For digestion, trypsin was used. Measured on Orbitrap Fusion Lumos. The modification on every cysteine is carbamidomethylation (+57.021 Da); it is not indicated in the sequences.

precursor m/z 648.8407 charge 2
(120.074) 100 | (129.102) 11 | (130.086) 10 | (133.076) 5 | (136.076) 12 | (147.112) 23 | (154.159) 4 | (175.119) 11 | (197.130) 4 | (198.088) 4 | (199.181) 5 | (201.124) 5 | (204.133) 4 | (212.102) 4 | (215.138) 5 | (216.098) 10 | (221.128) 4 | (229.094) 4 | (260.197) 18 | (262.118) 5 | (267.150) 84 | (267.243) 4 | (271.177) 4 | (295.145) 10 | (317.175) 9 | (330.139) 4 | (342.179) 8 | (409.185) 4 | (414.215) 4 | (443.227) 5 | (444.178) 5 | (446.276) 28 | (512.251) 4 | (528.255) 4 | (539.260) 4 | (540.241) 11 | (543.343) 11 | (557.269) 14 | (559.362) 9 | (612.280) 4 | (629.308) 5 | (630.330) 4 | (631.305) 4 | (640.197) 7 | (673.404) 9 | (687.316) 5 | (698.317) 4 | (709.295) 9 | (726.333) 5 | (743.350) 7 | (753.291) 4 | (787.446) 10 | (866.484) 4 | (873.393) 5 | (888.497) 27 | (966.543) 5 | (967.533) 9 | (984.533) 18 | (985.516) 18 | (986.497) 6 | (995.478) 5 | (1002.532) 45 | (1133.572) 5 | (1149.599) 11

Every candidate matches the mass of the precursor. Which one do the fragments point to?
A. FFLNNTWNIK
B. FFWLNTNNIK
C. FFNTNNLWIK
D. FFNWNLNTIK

FFNTNNLWIK, listed as C.

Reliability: 99%
Ion assignments:
147.112: y1
260.197: y2
446.276: y3
559.362: y4
673.404: y5
787.446: y6
888.497: y7
1002.532: y8
1149.599: y9
295.145: b2
409.185: b3
129.102: y1-H2O
130.086: y1-NH3
984.533: y8-H2O
985.516: y8-NH3
267.150: a2
198.088: int NT-H2O
216.098: int NT
229.094: int NN
262.118: int FN
330.139: int NTN
342.179: int NNL
414.215: int NLW
443.227: int TNNL
528.255: int NNLW